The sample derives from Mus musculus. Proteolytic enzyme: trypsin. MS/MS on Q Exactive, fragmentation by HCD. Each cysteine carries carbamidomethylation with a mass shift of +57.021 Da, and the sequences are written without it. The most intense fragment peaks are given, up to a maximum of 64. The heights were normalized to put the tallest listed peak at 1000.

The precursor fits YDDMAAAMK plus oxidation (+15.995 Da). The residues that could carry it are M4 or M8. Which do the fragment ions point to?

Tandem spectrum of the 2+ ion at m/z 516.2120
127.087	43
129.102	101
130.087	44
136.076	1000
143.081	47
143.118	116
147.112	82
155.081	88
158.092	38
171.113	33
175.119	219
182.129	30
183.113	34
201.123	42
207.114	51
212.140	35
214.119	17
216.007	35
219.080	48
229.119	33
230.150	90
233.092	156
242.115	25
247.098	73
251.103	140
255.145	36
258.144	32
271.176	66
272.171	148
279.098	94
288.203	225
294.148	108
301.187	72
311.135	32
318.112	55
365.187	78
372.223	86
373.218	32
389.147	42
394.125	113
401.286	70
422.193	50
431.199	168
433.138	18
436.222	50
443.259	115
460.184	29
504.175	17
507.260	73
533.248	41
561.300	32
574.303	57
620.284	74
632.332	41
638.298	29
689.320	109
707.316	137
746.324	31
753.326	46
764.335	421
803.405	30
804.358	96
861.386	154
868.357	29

Site = M8; peptide = YDDMAAAM[+15.9949]K. Modification at M8 explains y2 at 294.148, y3 at 365.187 and y5 at 507.260; modification at M4 does not.

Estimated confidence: 0.98
Peaks accounted for:
y1: 147.112
y2: 294.148
y3: 365.187
y4: 436.222
y5: 507.260
y6: 638.298
y7: 753.326
y8: 868.357
b2: 279.098
b3: 394.125
y1-H2O: 129.102
y1-NH3: 130.087
y2-CH4SO: 230.150
y3-CH4SO: 301.187
y4-CH4SO: 372.223
y5-CH4SO: 443.259
y6-CH4SO: 574.303
y8-CH4SO: 804.358
a2: 251.103
internal AAA: 214.119
internal DMA: 318.112
internal DMAA: 389.147
internal DDMA: 433.138
imm(Y): 136.076